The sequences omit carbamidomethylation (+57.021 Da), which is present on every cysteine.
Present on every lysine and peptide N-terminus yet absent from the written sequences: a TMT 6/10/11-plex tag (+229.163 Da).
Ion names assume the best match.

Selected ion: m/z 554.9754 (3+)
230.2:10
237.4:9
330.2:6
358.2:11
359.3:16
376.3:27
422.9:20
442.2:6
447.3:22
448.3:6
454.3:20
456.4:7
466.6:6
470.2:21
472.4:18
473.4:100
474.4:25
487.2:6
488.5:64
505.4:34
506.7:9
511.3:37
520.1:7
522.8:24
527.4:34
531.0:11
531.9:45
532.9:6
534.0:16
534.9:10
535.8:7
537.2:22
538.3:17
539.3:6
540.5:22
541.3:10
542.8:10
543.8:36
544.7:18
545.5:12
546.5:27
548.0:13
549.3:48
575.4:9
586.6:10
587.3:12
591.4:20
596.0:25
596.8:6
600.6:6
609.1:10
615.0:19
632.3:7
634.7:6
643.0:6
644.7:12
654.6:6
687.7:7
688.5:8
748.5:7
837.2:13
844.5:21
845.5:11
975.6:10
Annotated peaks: {"y2 or b3": 473.4, "b7^2": 488.5, "precursor-H2O^3": 549.3, "y1": 376.3, "y8^2 or b9^2": 596.0, "b6": 844.5, "b6^2": 422.9, "y1-NH3": 359.3, "b6 M+1": 845.5, "b7": 975.6, "y2^2 or b3^2": 237.4, "y4": 688.5}
Top hit: GSVEEIMSQPK (very high)
Theoretical neutral mass: 1661.9064 Da
Mass error: -1.2 ppm
Explained intensity: 32%
Bond coverage: 3 of 10
Neutral mass: 1661.904 Da

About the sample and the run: Taxon: Homo sapiens. Digested with trypsin. Setup: Orbitrap Fusion Lumos, CID. Fragments were measured at unit resolution, so match them within 0.5 m/z.